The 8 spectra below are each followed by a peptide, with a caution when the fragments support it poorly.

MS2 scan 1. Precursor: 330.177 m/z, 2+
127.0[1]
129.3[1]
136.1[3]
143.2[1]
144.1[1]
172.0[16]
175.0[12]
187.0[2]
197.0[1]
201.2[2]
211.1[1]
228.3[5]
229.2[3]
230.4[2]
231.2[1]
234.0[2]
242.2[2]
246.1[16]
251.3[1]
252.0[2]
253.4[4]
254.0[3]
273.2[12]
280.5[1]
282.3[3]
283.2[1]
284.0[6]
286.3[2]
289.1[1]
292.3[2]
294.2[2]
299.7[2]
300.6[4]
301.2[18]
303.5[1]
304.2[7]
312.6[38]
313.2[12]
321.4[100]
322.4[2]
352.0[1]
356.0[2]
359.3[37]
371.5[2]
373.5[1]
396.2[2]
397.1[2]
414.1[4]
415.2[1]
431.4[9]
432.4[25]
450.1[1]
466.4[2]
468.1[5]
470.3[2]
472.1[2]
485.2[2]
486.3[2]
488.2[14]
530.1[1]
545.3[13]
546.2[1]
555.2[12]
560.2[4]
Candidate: GGGELAR
Certainty: moderate
Peaks accounted for: 172.0: b3, 175.0: y1, 246.1: y2, 273.2: y5(2+) or a4, 301.2: b4, 321.4: parent-H2O(2+), 359.3: y3, 414.1: b5, 415.2: b5 M+1, 470.3: y4-H2O, 485.2: b6, 488.2: y4, 545.3: y5, 546.2: y5 M+1

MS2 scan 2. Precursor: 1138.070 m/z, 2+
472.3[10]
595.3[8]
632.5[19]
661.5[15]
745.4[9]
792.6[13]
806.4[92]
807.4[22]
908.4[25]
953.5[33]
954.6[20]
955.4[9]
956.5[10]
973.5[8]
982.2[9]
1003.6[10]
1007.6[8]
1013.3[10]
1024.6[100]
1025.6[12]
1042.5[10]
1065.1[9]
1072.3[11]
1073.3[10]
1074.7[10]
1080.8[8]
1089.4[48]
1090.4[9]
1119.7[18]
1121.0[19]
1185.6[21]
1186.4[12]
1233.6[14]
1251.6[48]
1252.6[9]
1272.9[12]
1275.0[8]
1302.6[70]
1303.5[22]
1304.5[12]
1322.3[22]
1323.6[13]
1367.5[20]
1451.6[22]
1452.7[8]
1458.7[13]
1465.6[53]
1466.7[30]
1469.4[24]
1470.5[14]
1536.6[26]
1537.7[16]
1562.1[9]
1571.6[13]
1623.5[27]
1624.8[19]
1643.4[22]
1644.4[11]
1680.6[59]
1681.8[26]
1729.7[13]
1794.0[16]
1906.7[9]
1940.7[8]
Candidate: (-17.03)-QKELLGSAYYDAFPYTQGLK
Certainty: very strong
Modifications: cyclisation to pyroglutamate on the N-terminus
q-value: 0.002
Peaks accounted for: 595.3: b5, 806.4: y7, 807.4: y7 M+1, 953.5: y8, 954.6: y8 M+1, 956.5: b9-NH3, 973.5: b9, 1024.6: y9, 1025.6: y9 M+1, 1065.1: b19(2+), 1233.6: b11-H2O, 1251.6: b11, 1252.6: b11 M+1, 1302.6: y11, 1303.5: y11 M+1, 1451.6: b13-H2O, 1465.6: y12, 1466.7: y12 M+1, 1536.6: y13, 1537.7: y13 M+1, 1623.5: y14, 1680.6: y15, 1681.8: y15 M+1, 1729.7: b15, 1794.0: y16, 1906.7: y17, 1940.7: b17-H2O

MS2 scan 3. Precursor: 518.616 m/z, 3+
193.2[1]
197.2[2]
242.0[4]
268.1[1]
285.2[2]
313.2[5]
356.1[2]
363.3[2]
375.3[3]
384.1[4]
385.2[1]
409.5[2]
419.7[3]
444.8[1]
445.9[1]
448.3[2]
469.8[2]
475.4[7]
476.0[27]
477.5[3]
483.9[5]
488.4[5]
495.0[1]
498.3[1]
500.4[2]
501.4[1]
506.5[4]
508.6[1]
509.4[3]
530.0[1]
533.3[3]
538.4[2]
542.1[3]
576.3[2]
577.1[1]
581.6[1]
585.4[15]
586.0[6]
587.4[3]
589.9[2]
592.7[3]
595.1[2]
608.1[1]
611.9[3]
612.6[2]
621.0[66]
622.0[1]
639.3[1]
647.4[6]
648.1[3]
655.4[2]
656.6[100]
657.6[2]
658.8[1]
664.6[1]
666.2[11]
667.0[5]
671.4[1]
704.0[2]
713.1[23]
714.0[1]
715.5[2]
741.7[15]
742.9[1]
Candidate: unassigned

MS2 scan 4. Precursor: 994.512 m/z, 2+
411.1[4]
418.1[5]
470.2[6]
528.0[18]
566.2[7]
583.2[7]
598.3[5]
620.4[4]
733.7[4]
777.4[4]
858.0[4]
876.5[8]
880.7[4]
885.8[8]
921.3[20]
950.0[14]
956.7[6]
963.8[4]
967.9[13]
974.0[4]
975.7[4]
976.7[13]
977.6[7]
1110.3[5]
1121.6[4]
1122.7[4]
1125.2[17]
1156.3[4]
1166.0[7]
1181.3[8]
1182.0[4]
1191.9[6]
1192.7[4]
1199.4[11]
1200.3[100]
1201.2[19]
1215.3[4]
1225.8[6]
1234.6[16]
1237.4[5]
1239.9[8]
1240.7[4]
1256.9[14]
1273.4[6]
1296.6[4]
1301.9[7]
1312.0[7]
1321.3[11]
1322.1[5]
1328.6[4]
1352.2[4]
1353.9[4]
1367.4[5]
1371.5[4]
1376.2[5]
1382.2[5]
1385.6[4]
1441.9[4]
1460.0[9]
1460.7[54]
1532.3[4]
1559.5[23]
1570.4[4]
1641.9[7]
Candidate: NQSVVPEGYQLLIESLAGA
Certainty: strong
Modifications: none
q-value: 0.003
Peaks accounted for: 411.1: b4-H2O, 418.1: y5, 528.0: b5, 1215.3: b11, 1234.6: y12, 1328.6: b12, 1460.7: y14, 1559.5: y15

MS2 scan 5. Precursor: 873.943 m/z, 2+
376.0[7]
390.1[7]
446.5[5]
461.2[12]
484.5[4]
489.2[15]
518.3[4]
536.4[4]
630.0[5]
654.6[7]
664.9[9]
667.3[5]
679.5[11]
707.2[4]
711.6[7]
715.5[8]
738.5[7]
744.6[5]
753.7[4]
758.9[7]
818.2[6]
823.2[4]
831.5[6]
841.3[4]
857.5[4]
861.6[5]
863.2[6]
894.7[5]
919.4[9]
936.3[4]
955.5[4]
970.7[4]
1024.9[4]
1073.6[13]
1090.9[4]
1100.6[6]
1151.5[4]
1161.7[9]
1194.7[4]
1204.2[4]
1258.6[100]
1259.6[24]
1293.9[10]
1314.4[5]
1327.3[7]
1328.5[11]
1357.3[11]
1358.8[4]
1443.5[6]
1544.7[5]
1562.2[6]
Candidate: YLLVPYYLGEMTER
Certainty: moderate
Peaks accounted for: 390.1: b3, 461.2: a4, 489.2: b4, 518.3: y4-H2O, 664.9: y5, 679.5: y11(2+), 818.2: y7-NH3, 1161.7: y9, 1258.6: y10, 1259.6: y10 M+1, 1357.3: y11, 1443.5: b12, 1544.7: a13

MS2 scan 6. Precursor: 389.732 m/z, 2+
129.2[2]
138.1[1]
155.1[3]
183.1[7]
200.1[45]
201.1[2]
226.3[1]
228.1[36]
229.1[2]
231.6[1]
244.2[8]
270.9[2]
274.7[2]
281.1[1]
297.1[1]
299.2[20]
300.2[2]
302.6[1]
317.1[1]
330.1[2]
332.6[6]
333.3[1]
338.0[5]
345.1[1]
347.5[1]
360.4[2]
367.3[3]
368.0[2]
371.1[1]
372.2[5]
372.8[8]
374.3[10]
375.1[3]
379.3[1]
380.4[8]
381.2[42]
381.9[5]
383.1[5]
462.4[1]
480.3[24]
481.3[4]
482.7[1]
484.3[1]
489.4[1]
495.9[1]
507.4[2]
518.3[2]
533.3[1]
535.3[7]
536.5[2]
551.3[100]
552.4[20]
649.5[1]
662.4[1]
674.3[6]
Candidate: NLAVHPK
Certainty: strong
Modifications: none
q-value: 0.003
Peaks accounted for: 200.1: a2, 228.1: b2, 244.2: y2, 299.2: b3, 332.6: y6(2+), 480.3: y4, 481.3: y4 M+1, 518.3: b5-NH3, 535.3: b5, 536.5: b5 M+1, 551.3: y5, 552.4: y5 M+1

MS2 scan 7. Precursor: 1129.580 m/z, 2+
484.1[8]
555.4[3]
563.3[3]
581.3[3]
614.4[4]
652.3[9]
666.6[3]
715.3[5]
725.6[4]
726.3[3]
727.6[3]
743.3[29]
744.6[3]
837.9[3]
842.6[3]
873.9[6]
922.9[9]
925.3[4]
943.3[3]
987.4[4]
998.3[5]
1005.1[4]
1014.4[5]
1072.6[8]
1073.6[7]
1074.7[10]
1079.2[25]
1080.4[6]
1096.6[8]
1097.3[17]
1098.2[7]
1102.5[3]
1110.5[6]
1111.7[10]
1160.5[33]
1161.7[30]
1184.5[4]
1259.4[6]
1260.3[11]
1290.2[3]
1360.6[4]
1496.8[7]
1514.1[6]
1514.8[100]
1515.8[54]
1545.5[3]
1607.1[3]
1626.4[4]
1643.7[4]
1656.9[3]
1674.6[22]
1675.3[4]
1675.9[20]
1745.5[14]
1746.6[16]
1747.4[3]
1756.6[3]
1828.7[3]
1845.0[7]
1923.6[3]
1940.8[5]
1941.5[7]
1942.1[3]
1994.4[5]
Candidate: unassigned

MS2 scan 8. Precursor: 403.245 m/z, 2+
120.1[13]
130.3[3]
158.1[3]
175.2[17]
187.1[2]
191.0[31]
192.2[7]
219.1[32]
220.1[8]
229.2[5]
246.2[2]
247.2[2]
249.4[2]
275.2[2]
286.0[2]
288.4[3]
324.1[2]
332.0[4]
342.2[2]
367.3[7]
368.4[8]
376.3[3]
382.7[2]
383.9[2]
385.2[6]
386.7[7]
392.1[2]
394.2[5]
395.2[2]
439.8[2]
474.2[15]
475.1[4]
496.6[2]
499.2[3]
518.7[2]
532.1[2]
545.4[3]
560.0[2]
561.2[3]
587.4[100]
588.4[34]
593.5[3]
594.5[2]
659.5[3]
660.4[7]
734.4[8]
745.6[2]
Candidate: AFLEVVK
Certainty: moderate
Peaks accounted for: 120.1: F immonium, 191.0: a2, 219.1: b2, 246.2: y2, 394.2: parent-H2O(2+), 474.2: y4, 475.1: y4 M+1, 587.4: y5, 588.4: y5 M+1, 734.4: y6

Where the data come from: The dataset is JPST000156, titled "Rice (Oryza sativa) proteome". Sample origin: Oryza sativa. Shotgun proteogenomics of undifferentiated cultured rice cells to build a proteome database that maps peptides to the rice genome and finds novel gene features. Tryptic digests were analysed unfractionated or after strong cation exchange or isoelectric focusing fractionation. Digestion was done with trypsin. Recorded on LTQ Orbitrap. Fragment tolerance: 0.5 m/z.